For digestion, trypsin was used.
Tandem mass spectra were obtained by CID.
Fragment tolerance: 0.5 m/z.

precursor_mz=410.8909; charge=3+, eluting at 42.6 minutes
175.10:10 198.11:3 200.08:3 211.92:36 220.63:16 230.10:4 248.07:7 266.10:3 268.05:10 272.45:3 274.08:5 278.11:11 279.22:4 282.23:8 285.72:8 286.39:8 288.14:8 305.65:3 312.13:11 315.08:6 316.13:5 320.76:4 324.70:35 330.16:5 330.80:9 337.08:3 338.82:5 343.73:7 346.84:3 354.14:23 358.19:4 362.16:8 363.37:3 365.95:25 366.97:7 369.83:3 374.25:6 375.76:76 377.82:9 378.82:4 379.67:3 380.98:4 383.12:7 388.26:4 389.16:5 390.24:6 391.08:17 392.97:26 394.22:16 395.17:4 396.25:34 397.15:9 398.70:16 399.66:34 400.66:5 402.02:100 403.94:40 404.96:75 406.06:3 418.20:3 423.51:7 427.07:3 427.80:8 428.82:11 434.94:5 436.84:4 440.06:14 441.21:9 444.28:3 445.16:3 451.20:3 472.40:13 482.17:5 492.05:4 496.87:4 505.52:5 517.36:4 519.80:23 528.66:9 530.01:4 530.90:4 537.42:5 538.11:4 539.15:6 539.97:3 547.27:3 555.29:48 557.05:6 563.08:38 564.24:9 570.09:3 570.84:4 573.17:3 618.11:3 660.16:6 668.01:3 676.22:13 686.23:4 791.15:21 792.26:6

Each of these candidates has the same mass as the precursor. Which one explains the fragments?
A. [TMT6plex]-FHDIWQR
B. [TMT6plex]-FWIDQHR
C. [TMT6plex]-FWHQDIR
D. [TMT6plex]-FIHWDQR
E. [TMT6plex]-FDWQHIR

B: [TMT6plex]-FWIDQHR. b and y ions matched: 4 for A, 12 for B, 9 for C, 4 for D and 7 for E.

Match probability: 99%
Marked peaks: y1 (175.10); y2 (312.13); y3 (440.06); y3++ (220.63); y4 (555.29); y4++ (278.11); y6++ (427.80); b2 (563.08); b3 (676.22); b4 (791.15); b4++ (396.25); b6++ (528.66); b6-H2O++ (519.80); p-H2O+++ (404.96); b2 isotope (564.24); b4 isotope (792.26)